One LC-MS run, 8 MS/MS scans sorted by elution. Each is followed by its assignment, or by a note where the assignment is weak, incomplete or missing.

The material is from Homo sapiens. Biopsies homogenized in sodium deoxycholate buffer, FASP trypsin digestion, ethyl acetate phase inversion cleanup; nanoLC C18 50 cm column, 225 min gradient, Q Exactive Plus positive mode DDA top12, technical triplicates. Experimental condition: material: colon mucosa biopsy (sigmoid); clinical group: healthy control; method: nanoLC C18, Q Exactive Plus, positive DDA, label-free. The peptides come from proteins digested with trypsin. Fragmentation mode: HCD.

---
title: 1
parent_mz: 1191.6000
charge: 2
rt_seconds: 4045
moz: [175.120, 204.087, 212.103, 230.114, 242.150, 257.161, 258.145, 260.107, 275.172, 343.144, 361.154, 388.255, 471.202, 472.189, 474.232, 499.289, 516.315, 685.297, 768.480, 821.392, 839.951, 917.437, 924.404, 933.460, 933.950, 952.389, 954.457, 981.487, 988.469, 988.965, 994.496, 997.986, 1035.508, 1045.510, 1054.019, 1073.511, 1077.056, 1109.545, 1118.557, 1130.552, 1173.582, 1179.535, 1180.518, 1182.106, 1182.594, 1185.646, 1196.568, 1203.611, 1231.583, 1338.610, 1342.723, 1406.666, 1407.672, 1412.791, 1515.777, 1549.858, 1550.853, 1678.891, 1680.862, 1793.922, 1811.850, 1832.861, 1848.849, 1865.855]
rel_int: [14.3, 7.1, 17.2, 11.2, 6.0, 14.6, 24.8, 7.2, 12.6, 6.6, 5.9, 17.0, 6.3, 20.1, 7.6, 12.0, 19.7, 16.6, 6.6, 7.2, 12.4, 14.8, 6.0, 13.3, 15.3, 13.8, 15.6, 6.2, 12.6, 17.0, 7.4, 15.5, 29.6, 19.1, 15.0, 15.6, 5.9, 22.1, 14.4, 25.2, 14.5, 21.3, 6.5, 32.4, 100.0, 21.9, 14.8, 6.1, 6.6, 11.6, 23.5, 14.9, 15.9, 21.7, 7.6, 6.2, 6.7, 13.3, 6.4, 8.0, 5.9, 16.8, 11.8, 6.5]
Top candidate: QTMQVDEHARPQTTLEQLQK via the M+1 peak (prob. 90%)
Annotation: 275.172 [y2] | 388.255 [y3] | 516.315 [y4] | 1185.646 [y10] | 1412.791 [y12] | 1549.858 [y13] | 1678.891 [y14] | 839.951 [y14^2+] | 1793.922 [y15] | 230.114 [b2] | 361.154 [b3] | 933.460 [b16^2+] | 1054.019 [b18^2+] | 257.161 [y2-18] | 258.145 [y2-17] | 499.289 [y4-17] | 1118.557 [y19-17^2+] | 212.103 [b2-18] | 343.144 [b3-18] | 471.202 [b4-18] | 472.189 [b4-17] | 685.297 [b6-18] | 952.389 [b8-17] | 1179.535 [b10-17] | 1848.849 [b16-17] | 988.469 [b17-18^2+] | 988.965 [b17-17^2+] | 1045.510 [b18-17^2+] | 1109.545 [b19-17^2+] | 1182.106 [precursor-18^2+] | 1182.594 [precursor-17^2+] | 242.150 [internal QL] | 260.107 [internal MQ] | 1550.853 [y13 isotope]

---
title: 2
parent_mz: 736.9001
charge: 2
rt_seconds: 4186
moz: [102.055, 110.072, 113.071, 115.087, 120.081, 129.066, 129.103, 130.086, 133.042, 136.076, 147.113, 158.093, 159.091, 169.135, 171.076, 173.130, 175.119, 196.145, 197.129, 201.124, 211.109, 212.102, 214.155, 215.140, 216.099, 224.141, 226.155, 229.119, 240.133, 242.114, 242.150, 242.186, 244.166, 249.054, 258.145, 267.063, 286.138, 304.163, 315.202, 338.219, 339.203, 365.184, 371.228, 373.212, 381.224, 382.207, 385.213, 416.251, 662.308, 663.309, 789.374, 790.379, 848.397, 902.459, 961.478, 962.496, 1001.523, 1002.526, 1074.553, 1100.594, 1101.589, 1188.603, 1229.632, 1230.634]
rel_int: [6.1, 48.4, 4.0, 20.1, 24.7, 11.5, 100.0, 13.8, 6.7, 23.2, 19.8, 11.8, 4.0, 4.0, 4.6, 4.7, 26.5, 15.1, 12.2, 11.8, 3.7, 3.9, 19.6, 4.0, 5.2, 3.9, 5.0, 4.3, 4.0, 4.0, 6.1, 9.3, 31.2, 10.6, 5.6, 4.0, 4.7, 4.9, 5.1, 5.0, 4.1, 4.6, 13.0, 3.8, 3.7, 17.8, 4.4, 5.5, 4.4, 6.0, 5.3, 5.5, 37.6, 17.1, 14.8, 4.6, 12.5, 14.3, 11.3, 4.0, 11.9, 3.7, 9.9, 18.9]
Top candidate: Q[Deamidated]IRLIGQSC[Carbamidomethyl]TAPK (prob. 98%)
Annotation: 147.113 [y1] | 244.166 [y2] | 315.202 [y3] | 416.251 [y4] | 663.309 [y6] | 848.397 [y8] | 961.478 [y9] | 1074.553 [y10] | 1229.632 [b11] | 129.103 [y1-18] | 130.086 [y1-17] | 226.155 [y2-18] | 381.224 [b3-18] | 382.207 [b3-17] | 102.055 [a1] | 215.140 [a2] | 133.042 [C(cam) immonium]

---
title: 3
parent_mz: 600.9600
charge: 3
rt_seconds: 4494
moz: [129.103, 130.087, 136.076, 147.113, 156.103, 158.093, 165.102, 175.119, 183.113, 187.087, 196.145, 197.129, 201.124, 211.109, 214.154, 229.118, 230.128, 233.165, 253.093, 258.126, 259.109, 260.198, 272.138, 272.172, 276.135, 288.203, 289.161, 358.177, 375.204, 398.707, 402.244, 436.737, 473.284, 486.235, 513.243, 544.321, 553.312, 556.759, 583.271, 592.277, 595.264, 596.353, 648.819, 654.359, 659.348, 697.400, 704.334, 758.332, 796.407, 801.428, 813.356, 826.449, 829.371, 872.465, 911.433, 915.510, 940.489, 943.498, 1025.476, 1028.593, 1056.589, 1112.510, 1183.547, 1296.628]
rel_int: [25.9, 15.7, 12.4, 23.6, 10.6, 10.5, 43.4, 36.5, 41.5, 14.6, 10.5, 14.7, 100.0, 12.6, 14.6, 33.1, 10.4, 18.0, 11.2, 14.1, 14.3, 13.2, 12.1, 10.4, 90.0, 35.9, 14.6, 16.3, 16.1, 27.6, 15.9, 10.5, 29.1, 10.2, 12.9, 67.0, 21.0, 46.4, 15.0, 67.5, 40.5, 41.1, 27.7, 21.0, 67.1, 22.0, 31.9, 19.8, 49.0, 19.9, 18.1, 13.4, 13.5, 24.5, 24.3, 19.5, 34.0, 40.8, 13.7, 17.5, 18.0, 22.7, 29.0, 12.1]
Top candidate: EVFQIASNDHDAAINR via the M+1 peak (prob. 90%)
Annotation: 175.119 [y1] | 289.161 [y2] | 402.244 [y3] | 473.284 [y4] | 544.321 [y5] | 659.348 [y6] | 796.407 [y7] | 398.707 [y7^2+] | 911.433 [y8] | 1025.476 [y9] | 513.243 [y9^2+] | 1112.510 [y10] | 556.759 [y10^2+] | 1183.547 [y11] | 592.277 [y11^2+] | 1296.628 [y12] | 648.819 [y12^2+] | 229.118 [b2] | 158.093 [y1-17] | 272.138 [y2-17] | 583.271 [y11-18^2+] | 704.334 [y13-17^2+] | 211.109 [b2-18] | 358.177 [b3-18] | 486.235 [b4-18] | 201.124 [a2] | 253.093 [internal DH] | 276.135 [internal FQ] | 375.204 [internal VFQ]

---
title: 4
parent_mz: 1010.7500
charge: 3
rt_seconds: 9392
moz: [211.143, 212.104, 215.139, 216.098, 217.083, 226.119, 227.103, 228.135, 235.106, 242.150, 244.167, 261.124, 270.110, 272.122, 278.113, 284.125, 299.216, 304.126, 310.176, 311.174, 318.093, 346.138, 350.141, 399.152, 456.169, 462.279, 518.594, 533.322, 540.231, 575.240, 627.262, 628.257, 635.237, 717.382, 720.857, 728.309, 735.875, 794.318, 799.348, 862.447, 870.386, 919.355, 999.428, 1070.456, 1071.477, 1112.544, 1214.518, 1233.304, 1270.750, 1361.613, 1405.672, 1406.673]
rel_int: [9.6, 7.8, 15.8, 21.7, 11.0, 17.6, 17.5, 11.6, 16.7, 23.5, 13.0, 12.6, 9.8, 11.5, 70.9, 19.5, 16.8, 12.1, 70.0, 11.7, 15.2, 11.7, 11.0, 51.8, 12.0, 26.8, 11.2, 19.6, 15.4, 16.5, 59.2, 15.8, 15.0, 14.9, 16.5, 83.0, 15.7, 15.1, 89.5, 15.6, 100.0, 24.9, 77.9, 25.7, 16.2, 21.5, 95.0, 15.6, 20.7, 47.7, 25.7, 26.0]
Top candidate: ADYPEGDGNWANYNTFGSAEAATSDDYK via the M+1 peak (prob. 65%); or ADYPEGDGNWANYN[Deamidated]TFGSAEAATSDDYK (prob. 15%); or ADYPEGDGNWAN[Deamidated]YNTFGSAEAATSDDYK (prob. 10%)
Annotation (first sequence): 310.176 [y2] | 540.231 [y4] | 627.262 [y5] | 728.309 [y6] | 799.348 [y7] | 870.386 [y8] | 999.428 [y9] | 1070.456 [y10] | 1214.518 [y12] | 919.355 [b9] | 216.098 [internal NT] | 227.103 [internal PE] | 261.124 [internal YP] | 272.122 [internal AEA] | 278.113 [internal NY] | 284.125 [internal PEG] | 318.093 [internal SDD] | 399.152 [internal PEGD]

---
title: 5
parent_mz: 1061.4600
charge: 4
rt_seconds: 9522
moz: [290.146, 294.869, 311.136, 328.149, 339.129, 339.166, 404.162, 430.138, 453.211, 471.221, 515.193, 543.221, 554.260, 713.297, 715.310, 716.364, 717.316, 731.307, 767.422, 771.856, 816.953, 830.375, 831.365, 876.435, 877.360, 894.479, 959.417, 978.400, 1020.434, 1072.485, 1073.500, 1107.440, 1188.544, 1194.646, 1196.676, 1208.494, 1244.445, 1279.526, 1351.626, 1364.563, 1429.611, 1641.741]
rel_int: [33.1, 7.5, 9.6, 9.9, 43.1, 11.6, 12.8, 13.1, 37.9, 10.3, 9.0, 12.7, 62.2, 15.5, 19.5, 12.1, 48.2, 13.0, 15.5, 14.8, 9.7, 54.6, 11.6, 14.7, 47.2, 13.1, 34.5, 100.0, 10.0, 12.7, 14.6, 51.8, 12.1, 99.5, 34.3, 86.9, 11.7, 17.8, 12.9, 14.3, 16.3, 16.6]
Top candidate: KC[Carbamidomethyl]DPTEVELDNQIVTATQSNIC[Carbamidomethyl]DEDSATETC[Carbamidomethyl]YTYDR via the M+1 peak (prob. 85%)
Annotation: 290.146 [y2] | 453.211 [y3] | 554.260 [y4] | 717.316 [y5] | 877.360 [y6] | 978.400 [y7] | 1107.440 [y8] | 1208.494 [y9] | 1279.526 [y10] | 404.162 [b3] | 731.307 [b6] | 830.375 [b7] | 959.417 [b8] | 1072.485 [b9] | 1429.611 [b12] | 715.310 [b12^2+] | 771.856 [b13^2+] | 713.297 [b6-18] | 328.149 [internal PTE] | 471.221 [internal LDNQ]

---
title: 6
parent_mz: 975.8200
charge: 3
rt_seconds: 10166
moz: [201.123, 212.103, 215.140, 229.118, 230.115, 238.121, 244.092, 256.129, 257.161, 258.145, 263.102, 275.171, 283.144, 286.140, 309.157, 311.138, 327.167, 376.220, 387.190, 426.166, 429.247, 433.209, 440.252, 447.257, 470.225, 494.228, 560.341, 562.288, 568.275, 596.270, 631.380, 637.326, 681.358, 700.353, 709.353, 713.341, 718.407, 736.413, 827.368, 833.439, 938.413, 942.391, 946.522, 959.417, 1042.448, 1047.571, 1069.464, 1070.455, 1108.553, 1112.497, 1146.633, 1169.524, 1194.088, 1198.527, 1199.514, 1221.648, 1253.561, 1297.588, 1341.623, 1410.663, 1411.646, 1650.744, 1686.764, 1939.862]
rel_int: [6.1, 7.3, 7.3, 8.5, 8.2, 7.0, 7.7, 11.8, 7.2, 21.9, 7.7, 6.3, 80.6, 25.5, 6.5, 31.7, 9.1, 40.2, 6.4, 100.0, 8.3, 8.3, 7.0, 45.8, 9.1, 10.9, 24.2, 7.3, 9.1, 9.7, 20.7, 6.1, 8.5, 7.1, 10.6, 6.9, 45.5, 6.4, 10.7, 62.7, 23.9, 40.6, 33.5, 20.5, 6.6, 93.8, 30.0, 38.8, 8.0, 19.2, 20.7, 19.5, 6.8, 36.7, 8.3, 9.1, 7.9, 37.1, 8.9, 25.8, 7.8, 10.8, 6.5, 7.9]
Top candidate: YFDLGLPNRDQTDDQVTIDSALATQK via the M+1 peak (prob. 85%)
Annotation: 275.171 [y2] | 376.220 [y3] | 447.257 [y4] | 560.341 [y5] | 631.380 [y6] | 718.407 [y7] | 833.439 [y8] | 946.522 [y9] | 1047.571 [y10] | 1146.633 [y11] | 1108.553 [y20^2+] | 311.138 [b2] | 426.166 [b3] | 596.270 [b5] | 709.353 [b6] | 1650.744 [b14] | 257.161 [y2-18] | 258.145 [y2-17] | 429.247 [y4-18] | 283.144 [a2] | 568.275 [a5] | 681.358 [a6] | 201.123 [internal VT] | 212.103 [internal PN] | 215.140 [internal TI] | 229.118 [internal DL] | 230.115 [internal QT] | 244.092 [internal DQ] | 263.102 [internal FD] | 286.140 [internal DLG] | 387.190 [internal IDSA] | 433.209 [internal FDLG]

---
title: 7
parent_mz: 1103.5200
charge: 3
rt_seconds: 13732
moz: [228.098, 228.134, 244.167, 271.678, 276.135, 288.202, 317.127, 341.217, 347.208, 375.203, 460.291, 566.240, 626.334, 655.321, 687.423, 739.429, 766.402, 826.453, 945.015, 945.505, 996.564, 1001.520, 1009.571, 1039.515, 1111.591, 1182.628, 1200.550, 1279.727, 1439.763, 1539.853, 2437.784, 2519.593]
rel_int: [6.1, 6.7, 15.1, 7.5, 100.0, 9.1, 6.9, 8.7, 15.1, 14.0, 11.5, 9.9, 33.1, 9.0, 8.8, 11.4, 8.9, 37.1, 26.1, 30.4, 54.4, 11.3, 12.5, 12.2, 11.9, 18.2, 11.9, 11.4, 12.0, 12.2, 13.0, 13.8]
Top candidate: GFAVLEYETAEMAEEAQQQ[Deamidated]ADGLSLGGSHLR (prob. 30%); or GFAVLEYETAEMAEEAQ[Deamidated]QQADGLSLGGSHLR (prob. 30%); or GFAVLEYETAEMAEEAQQ[Deamidated]QADGLSLGGSHLR (prob. 25%)
Annotation (first sequence): 288.202 [y2] | 626.334 [y6] | 739.429 [y7] | 826.453 [y8] | 996.564 [y10] | 1111.591 [y11] | 1182.628 [y12] | 1200.550 [y23^2+] | 276.135 [b3] | 375.203 [b4] | 347.208 [a4] | 228.134 [internal LGG]

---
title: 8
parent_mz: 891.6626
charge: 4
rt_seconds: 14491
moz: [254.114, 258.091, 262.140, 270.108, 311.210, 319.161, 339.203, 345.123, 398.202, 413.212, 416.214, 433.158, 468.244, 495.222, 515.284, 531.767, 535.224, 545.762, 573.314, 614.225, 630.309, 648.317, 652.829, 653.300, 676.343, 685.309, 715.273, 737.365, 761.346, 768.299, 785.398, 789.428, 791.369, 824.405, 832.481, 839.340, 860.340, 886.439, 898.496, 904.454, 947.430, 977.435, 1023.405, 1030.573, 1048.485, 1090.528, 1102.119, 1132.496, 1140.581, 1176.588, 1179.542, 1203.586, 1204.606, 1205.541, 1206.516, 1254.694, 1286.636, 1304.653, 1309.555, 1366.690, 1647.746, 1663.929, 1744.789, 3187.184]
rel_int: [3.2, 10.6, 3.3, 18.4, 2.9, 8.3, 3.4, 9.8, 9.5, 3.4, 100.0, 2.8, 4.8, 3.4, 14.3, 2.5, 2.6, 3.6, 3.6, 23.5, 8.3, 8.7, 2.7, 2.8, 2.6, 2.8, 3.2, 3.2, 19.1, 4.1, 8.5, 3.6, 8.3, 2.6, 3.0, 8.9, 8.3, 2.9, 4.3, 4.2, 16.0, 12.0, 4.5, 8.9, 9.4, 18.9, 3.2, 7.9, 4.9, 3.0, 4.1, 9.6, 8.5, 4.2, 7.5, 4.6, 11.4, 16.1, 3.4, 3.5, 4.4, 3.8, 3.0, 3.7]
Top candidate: ADPNHLVDDLLTPC[Carbamidomethyl]SPGDPGAIEMTWMDVPGDK (prob. 90%)
Annotation: 262.140 [y2] | 319.161 [y3] | 416.214 [y4] | 515.284 [y5] | 630.309 [y6] | 761.346 [y7] | 947.430 [y8] | 1048.485 [y9] | 535.224 [b5] | 648.317 [b6] | 977.435 [b9] | 1090.528 [b10] | 545.762 [b10^2+] | 1203.586 [b11] | 1304.653 [b12] | 652.829 [b12^2+] | 398.202 [y4-18] | 1286.636 [b12-18] | 258.091 [internal PC[Carbamidomethyl]] | 270.108 [internal PGD] | 339.203 [internal PGAI] | 345.123 [internal PC[Carbamidomethyl]S] | 433.158 [internal WMD] | 468.244 [internal PGAIE] | 495.222 [internal PGDPGA] | 614.225 [internal PC[Carbamidomethyl]SPGD] | 676.343 [internal PNHLVD]